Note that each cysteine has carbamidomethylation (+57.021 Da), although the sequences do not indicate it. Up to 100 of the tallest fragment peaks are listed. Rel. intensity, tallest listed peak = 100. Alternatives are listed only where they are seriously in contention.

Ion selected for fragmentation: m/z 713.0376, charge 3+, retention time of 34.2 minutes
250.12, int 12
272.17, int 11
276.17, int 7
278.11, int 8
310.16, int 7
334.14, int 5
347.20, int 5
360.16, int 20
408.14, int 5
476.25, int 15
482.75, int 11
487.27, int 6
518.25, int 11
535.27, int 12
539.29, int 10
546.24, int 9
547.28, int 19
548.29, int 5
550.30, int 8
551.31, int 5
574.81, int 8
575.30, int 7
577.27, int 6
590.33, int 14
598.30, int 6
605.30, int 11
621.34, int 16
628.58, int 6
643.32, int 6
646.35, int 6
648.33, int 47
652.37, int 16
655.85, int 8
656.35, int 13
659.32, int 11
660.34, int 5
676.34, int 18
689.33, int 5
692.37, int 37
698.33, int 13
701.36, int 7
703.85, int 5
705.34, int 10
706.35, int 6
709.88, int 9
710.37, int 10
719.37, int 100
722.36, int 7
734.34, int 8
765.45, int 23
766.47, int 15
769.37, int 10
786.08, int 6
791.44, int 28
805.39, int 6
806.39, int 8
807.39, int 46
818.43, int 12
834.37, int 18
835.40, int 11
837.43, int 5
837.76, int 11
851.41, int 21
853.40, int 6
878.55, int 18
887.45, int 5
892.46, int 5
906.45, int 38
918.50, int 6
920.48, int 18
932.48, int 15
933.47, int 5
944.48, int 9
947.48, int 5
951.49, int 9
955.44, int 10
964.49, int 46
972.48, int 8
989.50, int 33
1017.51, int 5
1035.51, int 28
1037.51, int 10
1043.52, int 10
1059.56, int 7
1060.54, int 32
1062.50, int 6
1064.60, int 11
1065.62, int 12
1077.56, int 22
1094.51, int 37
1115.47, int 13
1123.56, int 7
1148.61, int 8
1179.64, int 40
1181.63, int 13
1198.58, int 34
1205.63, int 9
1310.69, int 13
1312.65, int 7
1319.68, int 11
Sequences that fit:
  KNFQGFELIAGNVATAEATR (confidence 99%)
PTMs: none; Calculated mass: 2136.0964 Da; Matched intensity: 38%; Bonds covered: 14 of 19; Measured neutral mass: 2136.091 Da
Annotation:
y2 276.17
int. GFE 334.14
y3 347.20
y4 476.25
b8^2 482.75
b9^2 539.29
y5 547.28
b10^2 574.81
b5 575.30
y6 648.33
b12^2 660.34
y7-18 701.36
b6-17 705.34
b13^2 709.88
b13^2 isotope 710.37
y7 719.37
b6 722.36
y8 818.43
b7-17 834.37
b7 851.41
b17-17^2 887.45
y9 932.48
b8 964.49
y10-17 972.48
y10 989.50
y11-17 1043.52
b9-18 1059.56
y11 1060.54
b9 1077.56
b10 1148.61
b11 1205.63
b12 1319.68
Probably mixed in: IMDWLITEFKK [z=2] - b3 360.16, b4 546.24, y5 652.37, b5 659.32, y6 765.45, y9 1179.64, y10 1310.69

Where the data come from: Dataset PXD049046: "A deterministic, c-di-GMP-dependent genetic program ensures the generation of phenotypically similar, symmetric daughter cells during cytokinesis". The sample is from Myxococcus xanthus. Experimental condition: material: cells; treatment: biotin 100 µM and cephalexin 35 µg/ml; time: 4 h; medium: 1% CTT liquid medium; extract: streptavidin enrichment of biotinylated proteins, on-bead tryptic digest. Proteolysis was carried out with trypsin. These are HCD spectra acquired on Orbitrap Exploris 480.